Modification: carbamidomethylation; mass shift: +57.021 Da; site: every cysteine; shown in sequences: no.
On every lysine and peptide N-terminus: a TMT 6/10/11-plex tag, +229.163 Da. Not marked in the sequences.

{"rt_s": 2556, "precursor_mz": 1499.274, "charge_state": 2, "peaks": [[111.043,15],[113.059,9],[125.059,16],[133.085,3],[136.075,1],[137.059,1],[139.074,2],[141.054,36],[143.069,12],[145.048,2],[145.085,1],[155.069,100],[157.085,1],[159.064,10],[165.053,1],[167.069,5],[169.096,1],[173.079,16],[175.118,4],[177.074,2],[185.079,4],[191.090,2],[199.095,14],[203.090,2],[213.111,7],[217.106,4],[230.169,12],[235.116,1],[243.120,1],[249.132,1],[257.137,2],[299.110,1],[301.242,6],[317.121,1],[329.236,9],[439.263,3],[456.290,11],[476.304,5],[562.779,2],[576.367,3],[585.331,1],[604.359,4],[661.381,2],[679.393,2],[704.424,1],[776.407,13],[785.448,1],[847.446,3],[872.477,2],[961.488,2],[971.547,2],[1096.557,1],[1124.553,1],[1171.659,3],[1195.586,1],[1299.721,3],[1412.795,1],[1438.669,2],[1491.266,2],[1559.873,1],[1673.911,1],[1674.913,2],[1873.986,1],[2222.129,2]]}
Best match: VFQGN[Deamidated]ANYAENFIQSIVSTVEPALR
Assignment confidence: 99%
Modifications: deamidation on N5 | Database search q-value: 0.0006 | Order not fixed by the main ion series: S15-I16, T19-V20, P22-L24
What each peak is:
136.075,Imm-Y
175.118,y1
230.169,whole tag
301.242,a1
329.236,b1
439.263,y4-NH3
456.290,y4
476.304,b2
576.367,a3
585.331,y5
604.359,b3
661.381,b4
776.407,b5
785.448,y7
847.446,b6
872.477,y8
961.488,b7
971.547,y9
1096.557,a8
1124.553,b8
1171.659,y11
1195.586,b9
1299.721,y12
1412.795,y13
1438.669,b11
1559.873,y14
1673.911,y15
1674.913,y15 isotope
1873.986,y17
2222.129,y20

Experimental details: The enzyme used for digestion was trypsin. Dissociation method: HCD.